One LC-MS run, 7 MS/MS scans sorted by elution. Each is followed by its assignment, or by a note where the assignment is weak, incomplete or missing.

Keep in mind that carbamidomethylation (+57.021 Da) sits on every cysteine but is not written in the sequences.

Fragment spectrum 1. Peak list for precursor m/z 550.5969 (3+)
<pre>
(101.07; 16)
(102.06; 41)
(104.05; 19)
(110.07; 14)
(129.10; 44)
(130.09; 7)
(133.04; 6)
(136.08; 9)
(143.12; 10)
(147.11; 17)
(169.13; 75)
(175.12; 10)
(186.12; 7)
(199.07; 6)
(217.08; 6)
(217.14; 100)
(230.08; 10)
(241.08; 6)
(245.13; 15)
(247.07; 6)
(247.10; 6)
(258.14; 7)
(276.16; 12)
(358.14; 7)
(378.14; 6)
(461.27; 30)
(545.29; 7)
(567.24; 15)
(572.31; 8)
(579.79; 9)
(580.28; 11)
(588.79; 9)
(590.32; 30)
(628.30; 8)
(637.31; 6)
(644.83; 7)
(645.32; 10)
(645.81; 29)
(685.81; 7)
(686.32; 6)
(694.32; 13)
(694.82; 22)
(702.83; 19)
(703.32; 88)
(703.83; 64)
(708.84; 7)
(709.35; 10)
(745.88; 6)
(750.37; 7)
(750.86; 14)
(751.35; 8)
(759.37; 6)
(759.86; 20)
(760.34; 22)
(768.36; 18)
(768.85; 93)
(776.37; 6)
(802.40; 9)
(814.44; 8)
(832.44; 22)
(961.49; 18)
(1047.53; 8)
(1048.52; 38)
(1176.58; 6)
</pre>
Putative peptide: IMDNQSEQ(+0.98)LEGKEK
Estimated probability: 0.98
Share of listed intensity explained: 59%
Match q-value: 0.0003
Residues the ladder does not order: Q8-L9, G11-K12
Identified fragments:
- 101.07: imm. Q
- 102.06: imm. E
- 104.05: imm. M
- 129.10: y1-H2O+
- 130.09: y1-NH3+
- 147.11: y1+
- 186.12: internal GK
- 199.07: internal SE-H2O
- 217.08: internal SE
- 217.14: a2+
- 230.08: internal DN
- 245.13: b2+
- 247.07: internal MD
- 258.14: y2-H2O+
- 276.16: y2+
- 358.14: internal DNQ
- 461.27: y4+
- 572.31: y5-H2O+
- 579.79: y10-H2O++
- 580.28: y10-NH3++
- 588.79: y10++
- 590.32: y5+
- 637.31: y11-NH3++
- 645.81: y11++
- 694.32: y12-H2O++
- 694.82: y12-NH3++
- 760.34: y13-NH3++
- 768.85: y13++
- 814.44: y7-H2O+
- 832.44: y7+
- 961.49: y8+
- 1048.52: y9+
- 1176.58: y10+

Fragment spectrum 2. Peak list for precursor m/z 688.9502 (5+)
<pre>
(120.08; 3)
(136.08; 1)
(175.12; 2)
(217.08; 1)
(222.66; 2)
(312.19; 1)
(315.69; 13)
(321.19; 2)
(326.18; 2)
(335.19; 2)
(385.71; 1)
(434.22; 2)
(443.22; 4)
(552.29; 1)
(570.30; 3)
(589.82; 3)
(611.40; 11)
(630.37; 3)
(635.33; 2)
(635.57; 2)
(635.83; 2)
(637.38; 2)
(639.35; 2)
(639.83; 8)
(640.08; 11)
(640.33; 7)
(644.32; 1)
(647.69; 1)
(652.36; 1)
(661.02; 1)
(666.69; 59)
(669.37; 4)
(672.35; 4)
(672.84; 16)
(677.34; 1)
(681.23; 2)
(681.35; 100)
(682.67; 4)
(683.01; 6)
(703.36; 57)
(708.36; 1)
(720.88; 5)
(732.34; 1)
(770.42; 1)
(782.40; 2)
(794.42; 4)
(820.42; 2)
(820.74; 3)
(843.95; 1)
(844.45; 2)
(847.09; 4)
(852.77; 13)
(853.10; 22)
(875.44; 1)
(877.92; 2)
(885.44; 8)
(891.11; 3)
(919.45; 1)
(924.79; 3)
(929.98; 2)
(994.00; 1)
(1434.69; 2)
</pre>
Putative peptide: TGRGPTVTDPNTEKQGDVFYVPRDENLGHLK
Estimated probability: 0.40
Not ruled out: something else [0.60]
Identified fragments:
- 120.08: imm. F
- 136.08: imm. Y
- 326.18: b7-H2O++
- 335.19: b7++
- 385.71: b8++
- 434.22: b9-H2O++
- 443.22: b9++
- 552.29: b6-H2O+
- 570.30: b6+
- 589.82: y10++
- 639.35: y11++
- 669.37: b7+
- 720.88: y12++
- 770.42: b8+
- 782.40: y20+++
- 794.42: y13++
- 843.95: y14++
- 844.45: y14++ isotope
- 852.77: y22+++
- 853.10: y22+++ isotope
- 877.92: b17++
- 885.44: b9+
- 891.11: y23+++
- 924.79: y24+++
- 929.98: y16++
- 994.00: y17++

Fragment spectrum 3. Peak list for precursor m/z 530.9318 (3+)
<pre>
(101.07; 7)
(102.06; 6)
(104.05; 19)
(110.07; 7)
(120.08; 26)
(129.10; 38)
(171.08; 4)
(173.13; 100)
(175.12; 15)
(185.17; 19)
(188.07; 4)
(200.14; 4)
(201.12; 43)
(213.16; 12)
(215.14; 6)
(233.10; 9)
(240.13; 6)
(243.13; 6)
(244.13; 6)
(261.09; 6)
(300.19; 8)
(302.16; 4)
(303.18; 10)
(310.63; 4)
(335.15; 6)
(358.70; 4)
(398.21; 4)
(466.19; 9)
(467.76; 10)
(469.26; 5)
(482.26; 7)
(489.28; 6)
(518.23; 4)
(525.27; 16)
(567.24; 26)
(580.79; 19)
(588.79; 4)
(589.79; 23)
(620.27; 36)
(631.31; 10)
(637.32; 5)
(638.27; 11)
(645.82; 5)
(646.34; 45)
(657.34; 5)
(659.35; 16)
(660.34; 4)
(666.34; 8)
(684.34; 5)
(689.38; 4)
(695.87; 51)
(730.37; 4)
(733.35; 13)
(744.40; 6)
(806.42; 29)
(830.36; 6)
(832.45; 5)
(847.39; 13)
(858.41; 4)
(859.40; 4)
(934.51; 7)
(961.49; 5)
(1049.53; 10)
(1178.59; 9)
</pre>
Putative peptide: unassigned

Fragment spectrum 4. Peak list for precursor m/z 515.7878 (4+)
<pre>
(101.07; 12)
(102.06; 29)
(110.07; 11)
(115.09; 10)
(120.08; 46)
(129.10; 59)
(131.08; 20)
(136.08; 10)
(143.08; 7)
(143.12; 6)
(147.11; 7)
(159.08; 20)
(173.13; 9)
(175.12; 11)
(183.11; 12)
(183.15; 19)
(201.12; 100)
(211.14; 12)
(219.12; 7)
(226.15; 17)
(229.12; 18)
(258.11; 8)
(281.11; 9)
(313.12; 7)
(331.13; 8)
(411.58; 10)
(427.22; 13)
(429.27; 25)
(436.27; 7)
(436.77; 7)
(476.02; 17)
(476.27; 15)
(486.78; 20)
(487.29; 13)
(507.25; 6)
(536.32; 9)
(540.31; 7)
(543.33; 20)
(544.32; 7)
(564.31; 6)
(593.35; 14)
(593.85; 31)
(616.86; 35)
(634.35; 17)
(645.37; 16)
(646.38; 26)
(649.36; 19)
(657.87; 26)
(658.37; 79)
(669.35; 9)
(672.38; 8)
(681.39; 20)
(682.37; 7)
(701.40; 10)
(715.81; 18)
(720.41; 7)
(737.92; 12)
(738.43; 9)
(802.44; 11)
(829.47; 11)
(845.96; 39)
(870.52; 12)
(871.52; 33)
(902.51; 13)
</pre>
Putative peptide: ASPLSEIEFLDSRKPITR via the M+1 peak
Estimated probability: 0.99
Share of listed intensity explained: 37%
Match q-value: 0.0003
Residues the ladder does not order: A1-S2, S12-T17
Identified fragments:
- 102.06: imm. E
- 120.08: imm. F
- 131.08: a2+
- 159.08: b2+
- 175.12: y1+
- 411.58: y10+++
- 427.22: internal PLSE
- 429.27: y7++
- 476.02: y16++++
- 476.27: y16++++ isotope
- 486.78: y8++
- 540.31: internal PLSEI
- 543.33: y9++
- 564.31: y14+++
- 616.86: y10++
- 634.35: y16+++
- 669.35: internal PLSEIE
- 672.38: y11-H2O++
- 681.39: y11++
- 737.92: y12++
- 802.44: y13++
- 845.96: y14++
- 902.51: y15++

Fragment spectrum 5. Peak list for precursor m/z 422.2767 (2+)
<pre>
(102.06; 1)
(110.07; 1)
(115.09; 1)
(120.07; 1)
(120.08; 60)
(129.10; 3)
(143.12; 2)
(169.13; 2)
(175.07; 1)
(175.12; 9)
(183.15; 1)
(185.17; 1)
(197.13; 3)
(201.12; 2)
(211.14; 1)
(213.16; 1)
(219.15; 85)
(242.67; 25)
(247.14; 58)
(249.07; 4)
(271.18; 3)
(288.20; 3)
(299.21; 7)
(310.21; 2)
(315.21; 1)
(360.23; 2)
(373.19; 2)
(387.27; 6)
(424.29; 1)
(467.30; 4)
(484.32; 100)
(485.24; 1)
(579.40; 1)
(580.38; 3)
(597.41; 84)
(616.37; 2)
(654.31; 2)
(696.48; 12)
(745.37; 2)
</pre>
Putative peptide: FVLPVIR
Estimated probability: 0.99
Share of listed intensity explained: 94%
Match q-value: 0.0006
Residues the ladder does not order: none
Identified fragments:
- 120.08: imm. F
- 169.13: internal PV-CO
- 175.12: y1+
- 183.15: internal LP-CO
- 185.17: internal VL-CO
- 197.13: internal PV
- 211.14: internal LP
- 213.16: internal VL
- 219.15: a2+
- 242.67: y4++
- 247.14: b2+
- 271.18: y2-NH3+
- 288.20: y2+
- 299.21: y5++
- 310.21: internal VLP
- 360.23: b3+
- 387.27: y3+
- 467.30: y4-NH3+
- 484.32: y4+
- 580.38: y5-NH3+
- 597.41: y5+
- 696.48: y6+

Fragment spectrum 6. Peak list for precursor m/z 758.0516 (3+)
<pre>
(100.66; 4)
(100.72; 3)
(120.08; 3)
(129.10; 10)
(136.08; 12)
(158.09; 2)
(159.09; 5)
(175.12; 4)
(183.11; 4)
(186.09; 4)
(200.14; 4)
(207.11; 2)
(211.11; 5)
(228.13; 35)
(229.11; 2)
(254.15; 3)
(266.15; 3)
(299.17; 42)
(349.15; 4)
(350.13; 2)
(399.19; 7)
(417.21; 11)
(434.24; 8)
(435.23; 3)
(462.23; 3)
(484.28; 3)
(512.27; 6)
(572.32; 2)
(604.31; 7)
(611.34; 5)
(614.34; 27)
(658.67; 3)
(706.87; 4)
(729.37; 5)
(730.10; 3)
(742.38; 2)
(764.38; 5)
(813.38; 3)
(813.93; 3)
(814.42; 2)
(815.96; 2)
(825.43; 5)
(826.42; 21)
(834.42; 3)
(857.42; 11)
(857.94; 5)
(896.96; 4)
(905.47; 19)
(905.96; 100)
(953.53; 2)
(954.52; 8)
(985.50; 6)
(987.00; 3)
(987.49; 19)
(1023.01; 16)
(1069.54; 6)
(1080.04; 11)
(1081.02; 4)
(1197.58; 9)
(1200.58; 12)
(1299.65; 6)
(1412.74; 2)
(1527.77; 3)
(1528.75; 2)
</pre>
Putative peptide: INAYPSVDLVMDKPN(+0.98)GPVWR
Estimated probability: 0.99
Share of listed intensity explained: 73%
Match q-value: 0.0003
Residues the ladder does not order: P5-V7, G16-W19
Identified fragments:
- 136.08: imm. Y
- 158.09: y1-NH3+
- 159.09: imm. W
- 175.12: y1+
- 186.09: internal NA
- 200.14: a2+
- 211.11: b2-NH3+
- 228.13: b2+
- 254.15: internal GPV
- 299.17: b3+
- 349.15: internal NAY
- 399.19: internal PSVD
- 434.24: a4+
- 462.23: b4+
- 512.27: internal PSVDL
- 611.34: internal PSVDLV
- 614.34: y5+
- 706.87: y12++
- 729.37: y6+
- 764.38: y13++
- 826.42: y7+
- 896.96: y16-H2O++
- 905.96: y16++
- 954.52: y8+
- 987.49: y17++
- 1023.01: y18++
- 1069.54: y9+
- 1080.04: y19++
- 1200.58: y10+
- 1299.65: y11+
- 1412.74: y12+
- 1527.77: y13+

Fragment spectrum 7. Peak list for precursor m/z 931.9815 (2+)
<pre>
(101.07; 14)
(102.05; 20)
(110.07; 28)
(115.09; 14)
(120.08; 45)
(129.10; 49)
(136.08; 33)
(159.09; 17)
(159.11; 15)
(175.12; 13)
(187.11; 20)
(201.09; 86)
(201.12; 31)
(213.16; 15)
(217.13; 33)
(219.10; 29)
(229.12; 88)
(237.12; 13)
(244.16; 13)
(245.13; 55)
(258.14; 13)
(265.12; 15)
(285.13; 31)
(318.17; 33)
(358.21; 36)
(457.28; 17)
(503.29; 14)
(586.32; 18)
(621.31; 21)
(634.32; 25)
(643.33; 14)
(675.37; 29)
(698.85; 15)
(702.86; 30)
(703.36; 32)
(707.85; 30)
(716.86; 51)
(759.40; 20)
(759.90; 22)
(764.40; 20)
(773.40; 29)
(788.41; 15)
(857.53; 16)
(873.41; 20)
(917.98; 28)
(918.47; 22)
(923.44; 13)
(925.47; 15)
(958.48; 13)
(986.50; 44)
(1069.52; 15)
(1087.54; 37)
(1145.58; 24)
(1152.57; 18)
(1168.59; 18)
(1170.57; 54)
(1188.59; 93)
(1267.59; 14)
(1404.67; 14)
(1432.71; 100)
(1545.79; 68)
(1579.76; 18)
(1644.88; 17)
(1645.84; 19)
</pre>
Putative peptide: YTIGSVDHITTPFIVEA
Estimated probability: 0.99
Share of listed intensity explained: 69%
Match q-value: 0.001
Residues the ladder does not order: Y1-T2, I3-H8, E16-A17
Identified fragments:
- 102.05: imm. E
- 110.07: imm. H
- 120.08: imm. F
- 136.08: imm. Y
- 159.11: internal SV-CO
- 187.11: internal SV
- 201.09: y2-H2O+
- 201.12: internal VE-CO
- 213.16: internal IV
- 217.13: internal PF-CO
- 219.10: y2+
- 229.12: internal VE
- 237.12: a2+
- 245.13: internal PF
- 258.14: internal IGS
- 265.12: b2+
- 318.17: y3+
- 358.21: internal PFI
- 457.28: internal PFIV
- 586.32: internal PFIVE
- 634.32: b12-H2O++
- 643.33: b12++
- 675.37: y6+
- 707.85: b13-H2O++
- 716.86: b13++
- 764.40: b14-H2O++
- 773.40: b14++
- 873.41: b8+
- 986.50: b9+
- 1069.52: b10-H2O+
- 1087.54: b10+
- 1170.57: b11-H2O+
- 1188.59: b11+
- 1432.71: b13+
- 1545.79: b14+

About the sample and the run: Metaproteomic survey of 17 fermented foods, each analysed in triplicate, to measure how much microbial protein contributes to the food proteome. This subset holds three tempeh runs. Sample conditions: material: tempeh; extract: SDS lysate, S-Trap tryptic peptides. The digestion used trypsin. The instrument in this experiment was Orbitrap Exploris 480; ions were fragmented by HCD.